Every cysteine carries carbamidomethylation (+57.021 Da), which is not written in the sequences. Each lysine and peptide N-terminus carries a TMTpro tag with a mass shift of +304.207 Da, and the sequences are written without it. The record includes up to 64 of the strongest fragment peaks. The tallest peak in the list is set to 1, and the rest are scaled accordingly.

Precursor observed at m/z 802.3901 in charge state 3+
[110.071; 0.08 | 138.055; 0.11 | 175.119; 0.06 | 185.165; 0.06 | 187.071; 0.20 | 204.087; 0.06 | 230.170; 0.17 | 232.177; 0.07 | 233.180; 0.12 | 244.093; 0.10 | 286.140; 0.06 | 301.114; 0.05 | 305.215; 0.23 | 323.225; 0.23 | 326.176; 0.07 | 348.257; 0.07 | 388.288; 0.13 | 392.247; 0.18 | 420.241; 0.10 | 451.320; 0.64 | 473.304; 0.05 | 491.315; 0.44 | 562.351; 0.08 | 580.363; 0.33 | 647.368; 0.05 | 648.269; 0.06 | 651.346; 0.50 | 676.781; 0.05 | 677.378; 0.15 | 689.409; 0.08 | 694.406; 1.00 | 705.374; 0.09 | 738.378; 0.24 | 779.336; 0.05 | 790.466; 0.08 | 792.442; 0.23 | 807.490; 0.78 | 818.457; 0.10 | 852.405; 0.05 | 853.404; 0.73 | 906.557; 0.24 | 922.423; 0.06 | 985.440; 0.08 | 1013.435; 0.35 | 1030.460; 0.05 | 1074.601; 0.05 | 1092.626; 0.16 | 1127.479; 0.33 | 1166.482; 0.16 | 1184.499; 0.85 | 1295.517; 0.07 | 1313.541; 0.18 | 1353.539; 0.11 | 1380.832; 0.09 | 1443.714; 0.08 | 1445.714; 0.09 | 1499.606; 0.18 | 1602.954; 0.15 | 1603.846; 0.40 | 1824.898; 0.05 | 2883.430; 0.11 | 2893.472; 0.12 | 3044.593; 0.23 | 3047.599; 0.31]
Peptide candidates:
- SVCSDCNGEGEVINEK: 0.99
Formula: C85[13C]14H163N23[15N]4O37S2; Backbone bonds with an ion: 14 of 15; Protein: DnaJ homolog subfamily A member 2 (Dnaja2, O35824); Residues: 184-199; Order not shown by the fragments: G10-E11
Matched peaks: 187.071 int(GE) | 244.093 int(NE) | 286.140 int(GEV) | 301.114 int(NGE) | 305.215 cleaved tag | 392.247 b1 | 451.320 y1 | 473.304 b2-H2O | 491.315 b2 | 562.351 y2-H2O | 580.363 y2 | 651.346 b3 | 677.378 y3-NH3 | 694.406 y3 | 738.378 b4 | 790.466 y4-NH3 | 807.490 y4 | 853.404 b5 | 906.557 y5 | 985.440 a6 | 1013.435 b6 | 1092.626 y7 | 1127.479 b7 | 1166.482 b8-H2O | 1184.499 b8 | 1313.541 b9 | 1353.539 b10-NH3 | 1499.606 b11

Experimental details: The sample comes from Rattus norvegicus. Experimental condition: material: hippocampus; time: aged (70 weeks old at start); tmt mix: ethanol gavage and water gavage rats; fraction: 12. Digestion: trypsin. Source instrument: Q Exactive HF.